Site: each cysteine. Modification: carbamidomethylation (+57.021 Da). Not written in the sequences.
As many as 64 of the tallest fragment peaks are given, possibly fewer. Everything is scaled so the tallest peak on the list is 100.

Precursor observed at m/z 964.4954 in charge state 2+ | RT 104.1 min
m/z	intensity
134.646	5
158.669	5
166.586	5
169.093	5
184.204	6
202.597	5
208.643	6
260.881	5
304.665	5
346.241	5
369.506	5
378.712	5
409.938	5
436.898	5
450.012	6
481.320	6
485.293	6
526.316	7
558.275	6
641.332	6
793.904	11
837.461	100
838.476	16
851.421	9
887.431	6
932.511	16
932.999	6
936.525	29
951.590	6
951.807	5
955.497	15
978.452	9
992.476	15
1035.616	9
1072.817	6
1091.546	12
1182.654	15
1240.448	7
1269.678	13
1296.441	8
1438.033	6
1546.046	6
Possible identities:
- LLDTDTSM(ox)VVPVDTHIR, probability 99%
Mods: oxidation on M8; Molecular formula: C82H138N22O29S; Theoretical neutral mass: 1926.9721 Da; Explained intensity: 61%; Backbone bonds with an ion: 10 of 16; Organism: Saccharomyces cerevisiae; Residues the ladder does not order: T4-D5, P11-V12, T14-R17
Labelled peaks: [(526.32, "y(4)"), (641.33, "y(5)"), (837.46, "y(7)"), (936.53, "y(8)"), (1035.62, "y(9)"), (1182.65, "y(10)"), (1269.68, "y(11)"), (793.90, "y(14)^2+"), (851.42, "y(15)^2+"), (558.28, "b(5)"), (992.48, "b(9)"), (1091.55, "b(10)"), (932.51, "precursor-CH4SO^2+"), (955.50, "precursor-H2O^2+")]

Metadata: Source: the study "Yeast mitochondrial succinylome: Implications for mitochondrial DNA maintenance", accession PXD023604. organism=Saccharomyces cerevisiae. Mitoplast proteins acetone-precipitated, reduced, alkylated, trypsin-digested, oxidised with H2O2, C18 SPE; 5% kept for protein background, 95% enriched with anti-succinyllysine antibody resin; LC-MS/MS on LTQ Orbitrap Elite. The sample: material: mitochondria (mitoplasts); genotype: wild type; extract: anti-succinyllysine enrichment. Proteins were proteolysed with trypsin. Data were collected with HCD fragmentation on LTQ Orbitrap Elite.